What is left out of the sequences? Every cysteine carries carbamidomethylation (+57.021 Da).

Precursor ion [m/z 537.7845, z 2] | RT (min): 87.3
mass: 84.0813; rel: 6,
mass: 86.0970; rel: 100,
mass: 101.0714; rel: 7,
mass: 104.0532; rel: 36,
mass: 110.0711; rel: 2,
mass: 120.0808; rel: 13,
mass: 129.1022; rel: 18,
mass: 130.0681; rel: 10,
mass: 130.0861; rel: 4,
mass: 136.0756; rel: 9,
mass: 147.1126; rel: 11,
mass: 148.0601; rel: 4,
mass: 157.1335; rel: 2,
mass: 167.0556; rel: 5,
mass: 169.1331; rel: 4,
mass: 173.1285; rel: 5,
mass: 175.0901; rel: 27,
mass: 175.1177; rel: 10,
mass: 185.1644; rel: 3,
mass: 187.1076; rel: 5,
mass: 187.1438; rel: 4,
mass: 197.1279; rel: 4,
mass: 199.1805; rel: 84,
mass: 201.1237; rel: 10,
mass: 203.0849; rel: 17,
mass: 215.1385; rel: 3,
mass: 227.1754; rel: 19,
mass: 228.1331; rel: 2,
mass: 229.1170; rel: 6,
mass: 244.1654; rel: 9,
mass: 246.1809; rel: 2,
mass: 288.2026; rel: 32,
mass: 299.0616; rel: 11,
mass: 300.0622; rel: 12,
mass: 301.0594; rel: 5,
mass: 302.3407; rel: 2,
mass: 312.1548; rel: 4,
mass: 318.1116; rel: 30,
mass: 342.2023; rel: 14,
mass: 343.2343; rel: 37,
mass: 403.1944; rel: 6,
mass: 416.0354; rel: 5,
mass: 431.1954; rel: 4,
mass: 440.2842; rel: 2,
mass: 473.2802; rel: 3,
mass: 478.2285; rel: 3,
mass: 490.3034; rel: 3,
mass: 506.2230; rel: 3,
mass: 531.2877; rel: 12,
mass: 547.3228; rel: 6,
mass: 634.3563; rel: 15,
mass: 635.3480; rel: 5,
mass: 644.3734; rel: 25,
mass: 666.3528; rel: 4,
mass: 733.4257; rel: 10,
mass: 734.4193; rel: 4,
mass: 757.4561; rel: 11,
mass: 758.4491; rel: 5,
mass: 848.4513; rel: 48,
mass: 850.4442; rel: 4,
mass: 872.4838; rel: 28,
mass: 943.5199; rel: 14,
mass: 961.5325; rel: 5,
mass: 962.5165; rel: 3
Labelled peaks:
- 175.1177: y1 +R
- 288.2026: y2 +I
- 531.2877: y4 +QD
- 644.3734: y5 +L
- 757.4561: y6 +I
- 872.4838: y7 +D
- 943.5199: y8 +A
- 203.0849: b2 +MA
- 318.1116: b3 +D
- 431.1954: b4 +I
- 175.0901: a2
- 201.1237: internal DI-28
- 229.1170: internal DI
- 86.0970: Imm-L/I
- 101.0714: Imm-Q
- 104.0532: Imm-M
Candidate: MADILQDIR
Match confidence: 99%
Modifications: none
Formula: C45H79N13O15S
Calculated mass: 1073.5539 Da
Bond coverage: 7 of 8
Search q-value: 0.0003
Precursor neutral mass: 1073.554 Da
Probably co-isolated: LIDVSGFPVK (2+), giving y1 147.1126, b2 227.1754, y2 246.1809, b3 342.2023, y3 343.2343, y4 490.3034, y5 547.3228, y6 634.3563, y7 733.4257, y8 848.4513, y9 961.5325

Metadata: The proteins were cleaved with trypsin.